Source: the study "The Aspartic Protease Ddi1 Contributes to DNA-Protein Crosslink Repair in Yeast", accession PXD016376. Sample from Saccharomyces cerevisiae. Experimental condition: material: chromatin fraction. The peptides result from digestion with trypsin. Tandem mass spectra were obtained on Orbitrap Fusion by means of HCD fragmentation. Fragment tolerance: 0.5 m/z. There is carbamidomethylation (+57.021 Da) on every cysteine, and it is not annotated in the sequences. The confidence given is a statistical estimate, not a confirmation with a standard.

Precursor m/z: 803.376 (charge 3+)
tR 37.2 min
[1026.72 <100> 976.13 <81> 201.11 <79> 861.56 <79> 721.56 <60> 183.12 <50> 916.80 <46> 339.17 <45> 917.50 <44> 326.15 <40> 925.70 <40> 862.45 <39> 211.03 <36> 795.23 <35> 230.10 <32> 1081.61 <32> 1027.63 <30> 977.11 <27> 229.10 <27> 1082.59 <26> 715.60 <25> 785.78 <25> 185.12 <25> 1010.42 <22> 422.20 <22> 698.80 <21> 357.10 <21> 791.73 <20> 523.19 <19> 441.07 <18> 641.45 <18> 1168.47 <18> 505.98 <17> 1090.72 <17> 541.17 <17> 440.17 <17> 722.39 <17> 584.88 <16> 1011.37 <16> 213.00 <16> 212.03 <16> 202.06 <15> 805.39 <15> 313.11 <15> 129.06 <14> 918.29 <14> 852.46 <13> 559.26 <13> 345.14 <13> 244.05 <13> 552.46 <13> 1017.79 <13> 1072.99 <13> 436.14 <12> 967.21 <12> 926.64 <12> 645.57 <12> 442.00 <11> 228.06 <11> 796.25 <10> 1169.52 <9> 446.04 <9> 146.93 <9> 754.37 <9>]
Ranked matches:
1) EVQTTQDPLDISASKTEECEK (99%)
Intensity explained: 52%
Bond coverage: 13 of 20
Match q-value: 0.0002
Observed mass: 2407.106 Da
Residues whose order the peaks leave open: E1-V2, D7-L9, S14-K15, T16-E18, C19-E20
Identified fragments: y18^2 = 1026.72, y17^2 = 976.13, a2 = 201.11, y15^2 = 861.56, b3-18 = 339.17, y16^2 = 925.70, b2-18 = 211.03, y6 = 795.23, y9 = 1081.61, b2 = 229.10, y9 iso1 = 1082.59, y8 = 1010.42, y12^2 = 698.80, b3 = 357.10, y11^2 = 641.45, y10 = 1168.47, y8^2 = 505.98, y19^2 = 1090.72, b5-18 or y9^2 = 541.17, b4-18 = 440.17, y10^2 = 584.88, y8 iso1 = 1011.37, y1-18 = 129.06, b5 = 559.26, y3 = 436.14, y6 iso1 = 796.25, y10 iso1 = 1169.52, y1 = 146.93